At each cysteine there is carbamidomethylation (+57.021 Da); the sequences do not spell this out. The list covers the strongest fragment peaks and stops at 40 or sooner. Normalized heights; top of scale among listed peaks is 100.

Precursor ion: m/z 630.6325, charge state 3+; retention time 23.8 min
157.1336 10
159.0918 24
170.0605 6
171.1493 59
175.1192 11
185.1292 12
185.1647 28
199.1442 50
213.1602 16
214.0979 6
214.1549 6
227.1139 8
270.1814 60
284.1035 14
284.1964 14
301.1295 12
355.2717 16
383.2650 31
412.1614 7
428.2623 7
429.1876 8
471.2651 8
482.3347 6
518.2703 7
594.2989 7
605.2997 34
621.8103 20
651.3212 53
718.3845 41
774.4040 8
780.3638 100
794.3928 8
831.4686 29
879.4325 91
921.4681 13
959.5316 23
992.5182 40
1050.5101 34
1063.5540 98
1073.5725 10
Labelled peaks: 794.3928 is y14++; 879.4325 is y16-H2O++
First choice: GGGMTGGETENVQQHLFK [uncertain]
Precursor neutral mass: 1888.876 Da
Further peaks fit a co-eluting peptide: VVALVEGQQYR, charge 2, m/z 631.35; its peaks: 175.1192 is y1+; 199.1442 is b2+; 270.1814 is b3+; 383.2650 is b4+; 482.3347 is b5+; 594.2989 is y4+; 651.3212 is y5+; 780.3638 is y6+; 992.5182 is y8+; 1063.5540 is y9+

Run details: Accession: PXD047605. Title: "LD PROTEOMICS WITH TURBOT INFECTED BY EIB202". Taxonomy: Scophthalmus maximus. Sample details: material: liver lipid droplets; time: 48 hours post-injection; treatment: PBS injection (control). Digestion enzyme: trypsin. The spectra come from Q Exactive HF, and fragmentation was by HCD.